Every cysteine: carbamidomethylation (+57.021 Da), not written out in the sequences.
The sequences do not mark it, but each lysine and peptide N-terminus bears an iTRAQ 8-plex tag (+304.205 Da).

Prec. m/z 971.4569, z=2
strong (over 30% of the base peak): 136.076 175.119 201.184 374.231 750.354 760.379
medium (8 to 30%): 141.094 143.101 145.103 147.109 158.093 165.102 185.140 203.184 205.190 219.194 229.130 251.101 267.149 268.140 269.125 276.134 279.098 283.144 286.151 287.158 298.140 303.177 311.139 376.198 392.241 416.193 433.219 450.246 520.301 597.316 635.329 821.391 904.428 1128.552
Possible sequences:
  SQDDAM[Oxidation]VDYFFQR (prob. 0.90)
Modified residues: oxidation on M6
Chemical formula: C78[13C]7H124N21[15N]O28S
Error: +5.7 ppm
Intensity explained: 62%
Cleavages seen: 10 of 12
Precursor neutral mass: 1940.899 Da
Marked peaks:
175.119: y1 +R
303.177: y2 +Q
450.246: y3 +F
597.316: y4 +F
760.379: y5 +Y
392.241: b1 +S
520.301: b2 +Q
635.329: b3 +D
750.354: b4 +D
821.391: b5 +A
158.093: y1-17
286.151: y2-17
433.219: y3-17
1128.552: y9-64
904.428: b6-64
251.101: DY-28 internal
276.134: FQ internal
279.098: DY internal
283.144: YF-28 internal
311.139: YF internal
136.076: imm. Y
287.158: y2-17 M+1

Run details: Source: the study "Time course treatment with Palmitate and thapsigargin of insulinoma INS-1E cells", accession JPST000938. Taxonomy: Rattus rattus. Sample details: material: INS-1E insulinoma cells; strain: INS-1E. The enzyme used for digestion was trypsin. Mass spectrometer: LTQ Orbitrap Velos. Fragmentation method: HCD.